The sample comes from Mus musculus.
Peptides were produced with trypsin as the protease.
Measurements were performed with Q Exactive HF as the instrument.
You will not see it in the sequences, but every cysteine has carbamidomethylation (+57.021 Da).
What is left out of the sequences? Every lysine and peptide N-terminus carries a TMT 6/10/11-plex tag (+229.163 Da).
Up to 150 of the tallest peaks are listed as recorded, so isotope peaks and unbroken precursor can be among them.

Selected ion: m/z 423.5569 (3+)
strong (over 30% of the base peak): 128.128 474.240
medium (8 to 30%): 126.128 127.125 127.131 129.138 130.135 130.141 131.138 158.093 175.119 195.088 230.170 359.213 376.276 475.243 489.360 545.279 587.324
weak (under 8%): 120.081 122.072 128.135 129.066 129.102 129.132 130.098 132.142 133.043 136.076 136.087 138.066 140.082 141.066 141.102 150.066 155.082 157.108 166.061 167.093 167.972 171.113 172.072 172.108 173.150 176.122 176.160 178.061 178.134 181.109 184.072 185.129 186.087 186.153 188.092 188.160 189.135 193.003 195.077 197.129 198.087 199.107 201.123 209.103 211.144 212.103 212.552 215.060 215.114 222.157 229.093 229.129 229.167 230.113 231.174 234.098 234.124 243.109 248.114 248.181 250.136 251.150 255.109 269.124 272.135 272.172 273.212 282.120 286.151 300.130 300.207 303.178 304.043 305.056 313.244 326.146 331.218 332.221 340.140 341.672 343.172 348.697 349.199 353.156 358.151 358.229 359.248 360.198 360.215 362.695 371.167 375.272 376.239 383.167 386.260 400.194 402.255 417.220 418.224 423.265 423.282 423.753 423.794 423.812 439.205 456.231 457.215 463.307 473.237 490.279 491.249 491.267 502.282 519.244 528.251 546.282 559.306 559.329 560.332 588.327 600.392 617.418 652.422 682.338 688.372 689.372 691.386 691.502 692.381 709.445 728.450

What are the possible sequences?
EDIHAGGGGAR (confidence 99%)

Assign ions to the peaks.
[(175.119, "y1"), (303.178, "y3"), (360.198, "y4"), (417.220, "y5"), (545.279, "y7"), (682.338, "y8"), (341.672, "y8(2+)"), (359.213, "b1"), (474.240, "b2"), (587.324, "b3"), (362.695, "b4(2+)"), (157.108, "y1-H2O"), (158.093, "y1-NH3"), (229.129, "y2-NH3"), (286.151, "y3-NH3"), (343.172, "y4-NH3"), (400.194, "y5-NH3"), (457.215, "y6-NH3"), (528.251, "y7-NH3"), (456.231, "b2-H2O"), (331.218, "a1"), (559.329, "a3"), (129.066, "int. AG"), (172.072, "int. GGG"), (181.109, "int. HA-CO"), (186.087, "int. AGG"), (209.103, "int. HA"), (229.093, "int. GGGG"), (243.109, "int. AGGG"), (251.150, "int. IH"), (230.170, "intact tag"), (126.128, "reporter"), (127.125, "reporter"), (127.131, "reporter"), (128.128, "reporter"), (128.135, "reporter"), (129.132, "reporter"), (129.138, "reporter"), (130.135, "reporter"), (130.141, "reporter"), (131.138, "reporter"), (132.142, "reporter isotope"), (176.122, "y1 isotope"), (231.174, "intact tag isotope"), (332.221, "a1 isotope"), (360.215, "b1 isotope"), (418.224, "y5 isotope"), (475.243, "b2 isotope"), (546.282, "y7 isotope"), (560.332, "a3 isotope"), (588.327, "b3 isotope")]